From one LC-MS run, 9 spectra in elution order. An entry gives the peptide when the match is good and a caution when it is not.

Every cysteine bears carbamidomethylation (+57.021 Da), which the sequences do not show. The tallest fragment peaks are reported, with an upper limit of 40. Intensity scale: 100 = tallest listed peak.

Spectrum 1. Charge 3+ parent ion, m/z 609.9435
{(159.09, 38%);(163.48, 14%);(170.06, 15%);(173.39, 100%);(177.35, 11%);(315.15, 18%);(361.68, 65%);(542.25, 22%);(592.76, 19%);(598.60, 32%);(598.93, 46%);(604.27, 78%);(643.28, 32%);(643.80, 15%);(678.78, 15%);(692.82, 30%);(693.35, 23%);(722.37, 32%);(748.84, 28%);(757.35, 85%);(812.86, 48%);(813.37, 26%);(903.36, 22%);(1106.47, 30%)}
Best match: WQEVTH(+15.99)GHDPHESPR - 0.20 or WQEVTHGH(+15.99)DPHESPR - 0.20
Assignments, assuming the first:
{(159.09, 38%) "imm(W)";(163.48, 14%) "unassigned";(170.06, 15%) "unassigned";(173.39, 100%) "unassigned";(177.35, 11%) "unassigned";(315.15, 18%) "b2";(361.68, 65%) "y6++";(542.25, 22%) "unassigned";(592.76, 19%) "y10++";(598.60, 32%) "unassigned";(598.93, 46%) "unassigned";(604.27, 78%) "prec-NH3+++";(643.28, 32%) "y11++";(643.80, 15%) "unassigned";(678.78, 15%) "unassigned";(692.82, 30%) "y12++";(693.35, 23%) "unassigned";(722.37, 32%) "y6";(748.84, 28%) "unassigned";(757.35, 85%) "y13++";(812.86, 48%) "y14-NH3++";(813.37, 26%) "unassigned";(903.36, 22%) "unassigned";(1106.47, 30%) "b9"}

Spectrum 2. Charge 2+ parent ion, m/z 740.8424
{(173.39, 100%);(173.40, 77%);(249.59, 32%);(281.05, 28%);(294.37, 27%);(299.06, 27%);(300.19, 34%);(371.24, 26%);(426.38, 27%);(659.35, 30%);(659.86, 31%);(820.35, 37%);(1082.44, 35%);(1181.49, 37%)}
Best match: SVIVM(+15.99)DDSSCPVR - 0.85
Modifications: oxidation on M5; Calculated mass: 1479.6698 Da; Protein: NADH-quinone oxidoreductase subunit 1 (nqo1, A0A0D8FWY3); Species: Ferrimicrobium acidiphilum
Assignments:
{(173.39, 100%) "unassigned";(173.40, 77%) "unassigned";(249.59, 32%) "unassigned";(281.05, 28%) "unassigned";(294.37, 27%) "unassigned";(299.06, 27%) "unassigned";(300.19, 34%) "b3";(371.24, 26%) "y3";(426.38, 27%) "unassigned";(659.35, 30%) "unassigned";(659.86, 31%) "unassigned";(820.35, 37%) "y7";(1082.44, 35%) "y9";(1181.49, 37%) "y10"}

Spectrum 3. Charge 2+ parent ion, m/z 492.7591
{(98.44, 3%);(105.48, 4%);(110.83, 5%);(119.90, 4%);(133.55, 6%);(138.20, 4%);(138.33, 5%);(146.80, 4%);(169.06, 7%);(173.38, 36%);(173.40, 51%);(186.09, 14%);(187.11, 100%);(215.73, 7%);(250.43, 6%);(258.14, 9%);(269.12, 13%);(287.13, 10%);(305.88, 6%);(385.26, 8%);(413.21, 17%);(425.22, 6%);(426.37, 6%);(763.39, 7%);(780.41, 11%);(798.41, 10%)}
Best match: GQTVGLGNAPA - 0.80
Assignments:
{(98.44, 3%) "unassigned";(105.48, 4%) "unassigned";(110.83, 5%) "unassigned";(119.90, 4%) "unassigned";(133.55, 6%) "unassigned";(138.20, 4%) "unassigned";(138.33, 5%) "unassigned";(146.80, 4%) "unassigned";(169.06, 7%) "b2-NH3";(173.38, 36%) "unassigned";(173.40, 51%) "unassigned";(186.09, 14%) "b2";(187.11, 100%) "y2";(215.73, 7%) "unassigned";(250.43, 6%) "unassigned";(258.14, 9%) "y3";(269.12, 13%) "b3-H2O";(287.13, 10%) "b3";(305.88, 6%) "unassigned";(385.26, 8%) "unassigned";(413.21, 17%) "unassigned";(425.22, 6%) "b5-H2O";(426.37, 6%) "unassigned";(763.39, 7%) "unassigned";(780.41, 11%) "unassigned";(798.41, 10%) "b9"}

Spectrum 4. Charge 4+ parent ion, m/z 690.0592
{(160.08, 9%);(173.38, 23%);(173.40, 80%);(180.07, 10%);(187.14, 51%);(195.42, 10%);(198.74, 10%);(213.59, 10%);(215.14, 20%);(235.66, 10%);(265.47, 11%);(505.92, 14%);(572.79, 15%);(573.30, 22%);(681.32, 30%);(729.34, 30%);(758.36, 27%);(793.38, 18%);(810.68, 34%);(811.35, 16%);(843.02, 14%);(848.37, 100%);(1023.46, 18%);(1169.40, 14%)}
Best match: TLICSHSEEDAGPTN(+0.98)NWRDPAETR - 0.75 or TLICSHSEEDAGPTNN(+0.98)WRDPAETR - 0.10
Protein: Phosphoenolpyruvate carboxykinase [GTP] (pckG, A0A0D8FW99); Species: Ferrimicrobium acidiphilum
Assignments, assuming the first:
{(160.08, 9%) "unassigned";(173.38, 23%) "unassigned";(173.40, 80%) "unassigned";(180.07, 10%) "unassigned";(187.14, 51%) "a2";(195.42, 10%) "unassigned";(198.74, 10%) "unassigned";(213.59, 10%) "unassigned";(215.14, 20%) "b2";(235.66, 10%) "unassigned";(265.47, 11%) "unassigned";(505.92, 14%) "unassigned";(572.79, 15%) "y9++";(573.30, 22%) "y5";(681.32, 30%) "unassigned";(729.34, 30%) "y12++";(758.36, 27%) "unassigned";(793.38, 18%) "y14++";(810.68, 34%) "y21+++";(811.35, 16%) "unassigned";(843.02, 14%) "unassigned";(848.37, 100%) "y22+++";(1023.46, 18%) "y18++";(1169.40, 14%) "unassigned"}

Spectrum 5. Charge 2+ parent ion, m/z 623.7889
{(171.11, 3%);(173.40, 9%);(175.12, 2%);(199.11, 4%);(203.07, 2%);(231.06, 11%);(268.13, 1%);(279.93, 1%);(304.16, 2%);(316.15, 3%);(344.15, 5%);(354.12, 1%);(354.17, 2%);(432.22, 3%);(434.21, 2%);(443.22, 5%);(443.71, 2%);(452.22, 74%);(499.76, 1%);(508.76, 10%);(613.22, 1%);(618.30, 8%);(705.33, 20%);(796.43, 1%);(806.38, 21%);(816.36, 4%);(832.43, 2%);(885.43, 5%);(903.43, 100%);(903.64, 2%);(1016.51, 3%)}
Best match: DDLPTSWQQ(+0.98)R - 0.90 or DDLPTSWQ(+0.98)QR - 0.05
Modifications: deamidation on Q9; Calculated mass: 1245.5626 Da; Protein: NAD-specific glutamate dehydrogenase (gdhB, A0A0D8FYP6); Species: Ferrimicrobium acidiphilum
Assignments, assuming the first:
{(171.11, 3%) "int PT-CO";(173.40, 9%) "unassigned";(175.12, 2%) "y1";(199.11, 4%) "int PT";(203.07, 2%) "a2";(231.06, 11%) "b2";(268.13, 1%) "unassigned";(279.93, 1%) "unassigned";(304.16, 2%) "y2";(316.15, 3%) "a3";(344.15, 5%) "b3";(354.12, 1%) "unassigned";(354.17, 2%) "unassigned";(432.22, 3%) "y3";(434.21, 2%) "unassigned";(443.22, 5%) "y7-H2O++";(443.71, 2%) "y7-NH3++";(452.22, 74%) "y7++";(499.76, 1%) "unassigned";(508.76, 10%) "y8++";(613.22, 1%) "unassigned";(618.30, 8%) "y4";(705.33, 20%) "y5";(796.43, 1%) "unassigned";(806.38, 21%) "y6";(816.36, 4%) "unassigned";(832.43, 2%) "unassigned";(885.43, 5%) "y7-H2O";(903.43, 100%) "y7";(903.64, 2%) "unassigned";(1016.51, 3%) "y8"}

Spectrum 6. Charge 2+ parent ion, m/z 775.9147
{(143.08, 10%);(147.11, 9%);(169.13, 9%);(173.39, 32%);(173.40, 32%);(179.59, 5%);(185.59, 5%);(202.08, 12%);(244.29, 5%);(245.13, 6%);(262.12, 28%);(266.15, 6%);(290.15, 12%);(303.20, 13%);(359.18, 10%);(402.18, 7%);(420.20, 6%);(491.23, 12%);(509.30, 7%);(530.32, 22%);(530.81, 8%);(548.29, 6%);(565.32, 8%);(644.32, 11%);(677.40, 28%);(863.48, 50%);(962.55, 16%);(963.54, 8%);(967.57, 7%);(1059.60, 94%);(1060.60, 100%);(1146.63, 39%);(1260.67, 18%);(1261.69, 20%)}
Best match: AAFNSPVWFNIGVK as its M+1 isotope - 0.99
Modifications: none; Calculated mass: 1548.8089 Da; Protein: Vitamin B12-dependent ribonucleotide reductase (nrdJ, A0A0D8FYV7); Species: Ferrimicrobium acidiphilum
Assignments:
{(143.08, 10%) "b2";(147.11, 9%) "y1";(169.13, 9%) "unassigned";(173.39, 32%) "unassigned";(173.40, 32%) "unassigned";(179.59, 5%) "unassigned";(185.59, 5%) "unassigned";(202.08, 12%) "int NS";(244.29, 5%) "unassigned";(245.13, 6%) "unassigned";(262.12, 28%) "int FN";(266.15, 6%) "unassigned";(290.15, 12%) "b3";(303.20, 13%) "y3";(359.18, 10%) "unassigned";(402.18, 7%) "unassigned";(420.20, 6%) "unassigned";(491.23, 12%) "b5";(509.30, 7%) "unassigned";(530.32, 22%) "y5";(530.81, 8%) "unassigned";(548.29, 6%) "unassigned";(565.32, 8%) "unassigned";(644.32, 11%) "int PVWFN";(677.40, 28%) "y6";(863.48, 50%) "y7";(962.55, 16%) "y8";(963.54, 8%) "unassigned";(967.57, 7%) "unassigned";(1059.60, 94%) "y9";(1060.60, 100%) "y9 isotope";(1146.63, 39%) "y10";(1260.67, 18%) "y11";(1261.69, 20%) "unassigned"}

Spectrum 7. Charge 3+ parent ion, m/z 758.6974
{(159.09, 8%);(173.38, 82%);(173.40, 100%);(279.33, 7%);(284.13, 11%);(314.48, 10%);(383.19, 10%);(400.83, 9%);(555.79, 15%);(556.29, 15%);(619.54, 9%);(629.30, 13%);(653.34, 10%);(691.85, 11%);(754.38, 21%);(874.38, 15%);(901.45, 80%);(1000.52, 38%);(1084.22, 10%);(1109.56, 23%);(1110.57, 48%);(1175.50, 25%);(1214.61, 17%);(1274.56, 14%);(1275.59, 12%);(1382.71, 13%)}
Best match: WSN(+0.98)GTPFTPADVVFTFDMLK - 0.90
Modifications: deamidation on N3; Calculated mass: 2273.0715 Da; Protein: Oligopeptide-binding protein AppA (appA2, A0A0D8FSY8); Species: Ferrimicrobium acidiphilum
Assignments:
{(159.09, 8%) "imm(W)";(173.38, 82%) "unassigned";(173.40, 100%) "unassigned";(279.33, 7%) "unassigned";(284.13, 11%) "int PAD";(314.48, 10%) "unassigned";(383.19, 10%) "int PADV";(400.83, 9%) "unassigned";(555.79, 15%) "unassigned";(556.29, 15%) "unassigned";(619.54, 9%) "unassigned";(629.30, 13%) "int PFTPAD";(653.34, 10%) "y5";(691.85, 11%) "y12++";(754.38, 21%) "y6";(874.38, 15%) "b8-H2O";(901.45, 80%) "y7";(1000.52, 38%) "y8";(1084.22, 10%) "unassigned";(1109.56, 23%) "unassigned";(1110.57, 48%) "unassigned";(1175.50, 25%) "b11";(1214.61, 17%) "y10";(1274.56, 14%) "b12";(1275.59, 12%) "unassigned";(1382.71, 13%) "y12"}

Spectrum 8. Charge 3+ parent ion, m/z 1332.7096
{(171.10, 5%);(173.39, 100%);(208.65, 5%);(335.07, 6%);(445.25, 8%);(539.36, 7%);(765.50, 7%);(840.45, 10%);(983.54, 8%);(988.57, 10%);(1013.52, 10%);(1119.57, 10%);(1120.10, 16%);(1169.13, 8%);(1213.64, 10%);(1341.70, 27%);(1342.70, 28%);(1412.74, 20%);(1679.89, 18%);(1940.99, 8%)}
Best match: ALAAIVTEDELSPAYIVPTVFNPAVAPTIAQAVEAAAKGD as its M+2 isotope - 0.90
Modifications: none; Calculated mass: 3993.0987 Da; Protein: NAD-dependent malic enzyme (FEAC_08740, A0A0D8FVY8); Species: Ferrimicrobium acidiphilum
Assignments:
{(171.10, 5%) "unassigned";(173.39, 100%) "unassigned";(208.65, 5%) "unassigned";(335.07, 6%) "unassigned";(445.25, 8%) "unassigned";(539.36, 7%) "b6";(765.50, 7%) "unassigned";(840.45, 10%) "y18++";(983.54, 8%) "unassigned";(988.57, 10%) "unassigned";(1013.52, 10%) "b10";(1119.57, 10%) "y23++";(1120.10, 16%) "unassigned";(1169.13, 8%) "y24++";(1213.64, 10%) "b12";(1341.70, 27%) "y14";(1342.70, 28%) "y27++";(1412.74, 20%) "y15";(1679.89, 18%) "y18";(1940.99, 8%) "y20"}

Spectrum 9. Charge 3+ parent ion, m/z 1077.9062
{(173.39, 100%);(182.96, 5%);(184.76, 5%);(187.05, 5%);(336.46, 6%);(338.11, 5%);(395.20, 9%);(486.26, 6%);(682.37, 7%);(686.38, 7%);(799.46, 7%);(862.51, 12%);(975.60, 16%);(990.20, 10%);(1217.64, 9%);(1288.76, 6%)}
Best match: LSEVAVSLPELDEEQLEEFVIGLLLAGYR - 0.60
Assignments:
{(173.39, 100%) "unassigned";(182.96, 5%) "unassigned";(184.76, 5%) "unassigned";(187.05, 5%) "unassigned";(336.46, 6%) "unassigned";(338.11, 5%) "unassigned";(395.20, 9%) "y3";(486.26, 6%) "unassigned";(682.37, 7%) "unassigned";(686.38, 7%) "b7";(799.46, 7%) "b8";(862.51, 12%) "y8";(975.60, 16%) "y9";(990.20, 10%) "unassigned";(1217.64, 9%) "unassigned";(1288.76, 6%) "unassigned"}

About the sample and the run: Origin (species): Ferrimicrobium acidiphilum DSM 19497. The protease used was trypsin. Fragmentation was carried out by HCD, with Orbitrap Fusion as the instrument.